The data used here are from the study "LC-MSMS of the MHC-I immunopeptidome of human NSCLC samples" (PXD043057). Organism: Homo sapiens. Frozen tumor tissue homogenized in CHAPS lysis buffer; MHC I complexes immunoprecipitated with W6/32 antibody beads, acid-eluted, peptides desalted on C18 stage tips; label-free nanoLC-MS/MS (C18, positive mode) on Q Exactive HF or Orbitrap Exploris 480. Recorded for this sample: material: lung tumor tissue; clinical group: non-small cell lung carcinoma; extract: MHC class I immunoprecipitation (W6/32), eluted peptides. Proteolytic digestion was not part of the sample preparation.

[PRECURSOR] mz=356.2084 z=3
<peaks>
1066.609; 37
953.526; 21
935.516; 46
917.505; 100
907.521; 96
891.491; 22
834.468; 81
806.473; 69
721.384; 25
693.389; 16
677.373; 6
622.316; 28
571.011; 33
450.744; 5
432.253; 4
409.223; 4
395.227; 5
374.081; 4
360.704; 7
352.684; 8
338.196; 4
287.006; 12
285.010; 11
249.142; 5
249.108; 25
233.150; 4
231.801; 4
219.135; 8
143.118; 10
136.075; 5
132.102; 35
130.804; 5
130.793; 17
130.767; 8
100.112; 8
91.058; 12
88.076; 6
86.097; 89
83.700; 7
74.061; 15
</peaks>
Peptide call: HRDGRVITL
Posterior probability: 99%
Precursor mass error: -0.9 ppm | Explained intensity: 72% | Bond coverage: 4 of 8 | Protein: Mediator of RNA polymerase II transcription subunit 17 (MED17, Q9NVC6) | Location: 506-514 | Order not shown by the fragments: H1-R5
Fragment matches: 74.061 immonium T, 86.097 immonium L/I, 132.102 y1, 233.150 y2, 352.684 b6-NH3²⁺, 409.223 b7-NH3²⁺, 622.316 b5, 693.389 a6, 721.384 b6, 806.473 a7, 834.468 b7, 907.521 a8, 917.505 b8-H2O, 935.516 b8, 1066.609 p